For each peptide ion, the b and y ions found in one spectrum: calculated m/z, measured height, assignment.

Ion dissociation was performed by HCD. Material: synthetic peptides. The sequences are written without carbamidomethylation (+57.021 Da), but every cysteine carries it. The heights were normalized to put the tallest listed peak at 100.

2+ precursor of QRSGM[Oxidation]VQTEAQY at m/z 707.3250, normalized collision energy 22
182.081 (7) <y1>
285.167 (7) <b2>
310.140 (30) <y2>
381.177 (17) <y3>
452.719 (3) <b8 2+>
510.219 (3) <y4>
517.240 (17) <b9 2+>
552.759 (37) <b10 2+>
576.256 (7) <b5>
611.267 (13) <y5>
616.788 (100) <b11 2+>
675.324 (27) <b6>
739.326 (7) <y6>
803.383 (27) <b7>
904.431 (13) <b8>
1033.473 (33) <b9>
1104.510 (47) <b10>

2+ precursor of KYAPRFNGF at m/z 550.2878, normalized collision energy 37
166.086 (7) <y1>
223.108 (3) <y2>
292.166 (4) <b2>
363.203 (4) <b3>
640.320 (5) <y5>
737.373 (56) <y6>
808.410 (96) <y7>
877.468 (2) <b7>
934.489 (1) <b8>
971.473 (100) <y8>

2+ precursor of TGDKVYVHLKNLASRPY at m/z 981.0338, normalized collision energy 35
159.076 (4) <b2>
274.103 (9) <b3>
279.134 (15) <y2>
402.198 (25) <b4>
435.235 (4) <y3>
501.267 (51) <b5>
522.267 (5) <y4>
593.304 (15) <y5>
599.838 (9) <y10 2+>
664.330 (32) <b6>
706.388 (11) <y6>
730.904 (8) <y12 2+>
763.398 (20) <b7>
780.438 (13) <y13 2+>
820.431 (29) <y7>
841.970 (11) <b15 2+>
844.486 (18) <y14 2+>
900.457 (20) <b8>
948.526 (55) <y8>
1013.541 (12) <b9>
1061.610 (50) <y9>
1198.669 (100) <y10>
1297.738 (56) <y11>
1460.801 (56) <y12>
1559.869 (13) <y13>

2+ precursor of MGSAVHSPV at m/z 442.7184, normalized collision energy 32
118.086 (12) <y1>
189.069 (50) <b2>
215.139 (100) <y2>
276.101 (14) <b3>
292.136 (4) <b6 2+>
302.171 (22) <y3>
335.652 (2) <b7 2+>
347.138 (5) <b4>
348.687 (1) <y7 2+>
377.198 (4) <y8 2+>
439.230 (38) <y4>
446.207 (3) <b5>
538.298 (7) <y5>
583.266 (8) <b6>
609.336 (8) <y6>
670.298 (7) <b7>
696.367 (14) <y7>
753.389 (48) <y8>

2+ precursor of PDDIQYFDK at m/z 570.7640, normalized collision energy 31
147.113 (21) <y1>
213.087 (35) <b2>
262.140 (34) <y2>
328.114 (75) <b3>
409.208 (32) <y3>
441.198 (18) <b4>
569.257 (17) <b5>
572.271 (44) <y4>
700.330 (30) <y5>
732.320 (10) <b6>
813.414 (27) <y6>
879.388 (2) <b7>
928.441 (61) <y7>
994.415 (5) <b8>
1043.468 (100) <y8>

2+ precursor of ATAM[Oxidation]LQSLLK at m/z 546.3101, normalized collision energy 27
147.113 (34) <y1>
173.092 (47) <b2>
244.129 (6) <b3>
260.197 (21) <y2>
373.281 (8) <y3>
391.165 (18) <b4>
424.749 (24) <y7 2+>
460.268 (80) <y8 2+>
504.249 (9) <b5>
510.792 (48) <y9 2+>
588.372 (51) <y5>
632.307 (7) <b6>
701.456 (85) <y6>
719.339 (3) <b7>
832.423 (4) <b8>
848.491 (65) <y7>
919.528 (100) <y8>
945.507 (5) <b9>
1020.576 (4) <y9>

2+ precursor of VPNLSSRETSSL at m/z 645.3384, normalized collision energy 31
132.102 (10) <y1>
197.128 (14) <b2>
219.134 (15) <y2>
306.166 (5) <y3>
311.171 (12) <b3>
424.255 (6) <b4>
579.791 (5) <b11 2+>
595.804 (100) <y11 2+>
779.389 (19) <y7>
866.421 (78) <y8>
979.505 (44) <y9>
1071.543 (7) <b10>
1093.548 (73) <y10>
1190.601 (19) <y11>